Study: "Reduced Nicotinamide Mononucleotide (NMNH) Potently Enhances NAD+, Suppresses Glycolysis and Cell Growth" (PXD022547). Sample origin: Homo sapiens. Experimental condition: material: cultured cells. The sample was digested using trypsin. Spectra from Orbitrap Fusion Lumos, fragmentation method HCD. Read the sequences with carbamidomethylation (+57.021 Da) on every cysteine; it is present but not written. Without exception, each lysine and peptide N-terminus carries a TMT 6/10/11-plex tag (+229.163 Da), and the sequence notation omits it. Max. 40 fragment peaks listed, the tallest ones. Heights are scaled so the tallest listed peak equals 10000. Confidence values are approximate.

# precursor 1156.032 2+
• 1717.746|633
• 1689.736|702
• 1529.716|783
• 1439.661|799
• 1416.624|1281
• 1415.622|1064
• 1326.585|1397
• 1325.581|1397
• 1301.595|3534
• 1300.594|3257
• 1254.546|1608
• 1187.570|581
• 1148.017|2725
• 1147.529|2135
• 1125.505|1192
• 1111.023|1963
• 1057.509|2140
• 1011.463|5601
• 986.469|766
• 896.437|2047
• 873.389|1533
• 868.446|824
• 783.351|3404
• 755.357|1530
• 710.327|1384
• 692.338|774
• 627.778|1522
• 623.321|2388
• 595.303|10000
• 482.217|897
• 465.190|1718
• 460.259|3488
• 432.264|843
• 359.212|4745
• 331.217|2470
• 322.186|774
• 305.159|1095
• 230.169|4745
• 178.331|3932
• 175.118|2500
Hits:
1. ETYCIDNEALYDICFR | confident, 99%
Modified residues: only the fixed ones; Formula: C98[13C]4H152N23[15N]O33S2; Monoisotopic mass: 2310.0500 Da; Measured neutral mass: 2310.049 Da; Specificity: one end was not made by the enzyme
Fragment matches:
  595.30 y4
  1011.46 b6
  230.17 intact tag
  359.21 b1
  1301.60 y10 13C
  460.26 b2
  783.35 b4
  1300.59 y10
  175.12 y1
  331.22 a1
  623.32 b3
  1057.51 y8
  896.44 b5
  465.19 y3-NH3
  1254.55 b8
  873.39 y6
  755.36 a4
  1325.58 b9
  1326.59 b9 13C
  710.33 y5
  1416.62 y11 13C
  1125.51 b7
  305.16 y2-NH3
  1415.62 y11
  482.22 y3
  432.26 a2
  868.45 a5
  322.19 y2
  986.47 y7